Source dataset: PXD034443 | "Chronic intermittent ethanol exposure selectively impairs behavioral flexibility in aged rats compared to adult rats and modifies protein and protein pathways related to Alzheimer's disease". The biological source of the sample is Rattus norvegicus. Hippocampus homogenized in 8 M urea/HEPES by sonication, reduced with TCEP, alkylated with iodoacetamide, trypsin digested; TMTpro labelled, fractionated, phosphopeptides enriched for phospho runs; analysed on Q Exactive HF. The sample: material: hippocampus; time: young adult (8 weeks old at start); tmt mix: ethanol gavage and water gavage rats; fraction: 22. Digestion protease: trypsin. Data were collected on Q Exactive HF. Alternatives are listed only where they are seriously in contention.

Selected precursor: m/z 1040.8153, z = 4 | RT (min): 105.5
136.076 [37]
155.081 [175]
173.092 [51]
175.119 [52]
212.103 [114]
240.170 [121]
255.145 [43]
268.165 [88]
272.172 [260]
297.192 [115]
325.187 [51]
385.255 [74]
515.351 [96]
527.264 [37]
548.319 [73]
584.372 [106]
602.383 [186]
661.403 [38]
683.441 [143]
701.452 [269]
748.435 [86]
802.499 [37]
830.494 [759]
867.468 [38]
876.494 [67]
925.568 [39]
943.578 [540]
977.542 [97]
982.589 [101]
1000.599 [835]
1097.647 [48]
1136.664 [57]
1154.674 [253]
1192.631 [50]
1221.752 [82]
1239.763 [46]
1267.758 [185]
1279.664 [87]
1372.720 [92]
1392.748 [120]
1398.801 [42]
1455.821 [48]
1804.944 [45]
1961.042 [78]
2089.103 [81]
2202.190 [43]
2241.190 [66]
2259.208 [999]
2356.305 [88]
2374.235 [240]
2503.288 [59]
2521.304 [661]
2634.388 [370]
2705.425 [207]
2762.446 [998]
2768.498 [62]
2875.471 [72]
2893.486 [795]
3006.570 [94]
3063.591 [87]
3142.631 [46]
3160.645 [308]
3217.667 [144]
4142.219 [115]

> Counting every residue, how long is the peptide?
Number of residues: 36.

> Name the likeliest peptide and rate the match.
* [TMTpro]-PLSVELGPGIMGAIFDGIQRPLSDISSQTQSIYIPR, strong

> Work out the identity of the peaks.
y1 at 175.119; y2 at 272.172; y3 at 385.255; y4 at 548.319; y5 at 661.403; y6 at 748.435; y7 at 876.494; y8 at 977.542; y10 at 1192.631; y11 at 1279.664; y12 at 1392.748; y16 at 1804.944; y17 at 1961.042; y18 at 2089.103; y19 at 2202.190; y20 at 2259.208; y21 at 2374.235; y22 at 2521.304; y23 at 2634.388; y24 at 2705.425; y25 at 2762.446; y26 at 2893.486; y27 at 3006.570; y28 at 3063.591; y29 at 3160.645; y30 at 3217.667; b2 at 515.351; b3 at 602.383; b4 at 701.452; b5 at 830.494; b6 at 943.578; b7 at 1000.599; b8 at 1097.647; b9 at 1154.674; b10 at 1267.758; b11 at 1398.801; b12 at 1455.821; b20 at 2356.305; b24 at 2768.498; y2-NH3 at 255.145; y20-H2O at 2241.190; y22-H2O at 2503.288; y25-H2O^2+ at 1372.720; y26-H2O at 2875.471; y29-H2O at 3142.631; b3-H2O at 584.372; b4-H2O at 683.441; b6-H2O at 925.568; b7-H2O at 982.589; b9-H2O at 1136.664; a5 at 802.499; a10 at 1239.763; internal GP at 155.081; internal GPG at 212.103; internal LGP at 268.165; internal LGPG at 325.187; internal PGIMGA at 527.264; imm(Y) at 136.076

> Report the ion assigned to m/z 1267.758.
m/z 1267.758 corresponds to b10, i.e. the first 10 residues (PLSVELGPGI), charge 1+.

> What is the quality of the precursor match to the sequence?
The deviation from the calculated m/z of 1040.8151 is +0.2 ppm.